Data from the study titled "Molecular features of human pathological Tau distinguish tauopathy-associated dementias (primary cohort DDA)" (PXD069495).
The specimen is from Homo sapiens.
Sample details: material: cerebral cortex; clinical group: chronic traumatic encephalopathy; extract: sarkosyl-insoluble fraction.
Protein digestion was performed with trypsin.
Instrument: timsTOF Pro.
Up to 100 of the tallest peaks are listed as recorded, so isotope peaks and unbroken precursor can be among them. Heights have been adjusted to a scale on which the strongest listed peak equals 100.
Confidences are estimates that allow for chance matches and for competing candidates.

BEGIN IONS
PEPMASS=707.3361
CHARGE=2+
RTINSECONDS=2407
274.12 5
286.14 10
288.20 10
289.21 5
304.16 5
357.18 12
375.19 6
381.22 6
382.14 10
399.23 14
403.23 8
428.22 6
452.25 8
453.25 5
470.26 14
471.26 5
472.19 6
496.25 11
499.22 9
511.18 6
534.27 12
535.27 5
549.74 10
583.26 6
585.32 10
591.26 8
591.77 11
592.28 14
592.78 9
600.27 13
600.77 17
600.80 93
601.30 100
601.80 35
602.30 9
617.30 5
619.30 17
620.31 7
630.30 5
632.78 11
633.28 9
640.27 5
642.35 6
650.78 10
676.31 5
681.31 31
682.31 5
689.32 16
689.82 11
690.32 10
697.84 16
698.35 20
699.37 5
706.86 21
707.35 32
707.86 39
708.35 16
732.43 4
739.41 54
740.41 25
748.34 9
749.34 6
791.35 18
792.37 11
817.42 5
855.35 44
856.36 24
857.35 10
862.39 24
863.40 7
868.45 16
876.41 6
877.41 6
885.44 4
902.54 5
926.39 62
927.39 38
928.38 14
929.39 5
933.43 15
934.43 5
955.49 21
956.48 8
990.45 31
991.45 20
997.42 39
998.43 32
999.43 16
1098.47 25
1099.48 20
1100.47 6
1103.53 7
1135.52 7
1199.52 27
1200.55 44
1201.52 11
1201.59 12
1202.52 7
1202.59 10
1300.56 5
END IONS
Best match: ITTTAAC[Propionamide]M[Oxidation]MDLR
Conf.: 95%
Alternative assignments: ITTTAAC[Propionamide]MM[Oxidation]DLR [5%]
Mods: propionamide on C7 and oxidation on M8
Chemical formula: C56H100N16O20S3
Calculated monoisotopic mass: 1412.6462 Da
Bonds covered: 10 of 11
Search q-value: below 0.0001
Observed mass: 1412.658 Da
Assignments, taking the likeliest candidate:
* 926.39 = y7
* 855.35 = y6
* 997.42 = y8
* 927.39 = y7 iso1
* 998.43 = y8 iso1
* 681.31 = y5
* 1199.52 = y10
* 1098.47 = y9
* 862.39 = y7-CH4SO
* 856.36 = y6 iso1
* 1099.48 = y9 iso1
* 791.35 = y6-CH4SO
* 600.77 = y10++ iso1
* 999.43 = y8 iso2
* 933.43 = y8-CH4SO
* 399.23 = b4-H2O
* 470.26 = b5-H2O
* 600.27 = y10++
* 534.27 = y4
* 288.20 = y2
* 650.78 = y11++
* 549.74 = y9++
* 499.22 = y8++
* 591.26 = y10-H2O++
* 403.23 = y3
* 1135.52 = y10-CH4SO
* 863.40 = y7-CH4SO iso1
* 1100.47 = y9 iso2
* 375.19 = internal-TTTA
* 682.31 = y5 iso1
* 934.43 = y8-CH4SO iso1
* 471.26 = b5-H2O iso1
* 1300.56 = y11
* 535.27 = y4 iso1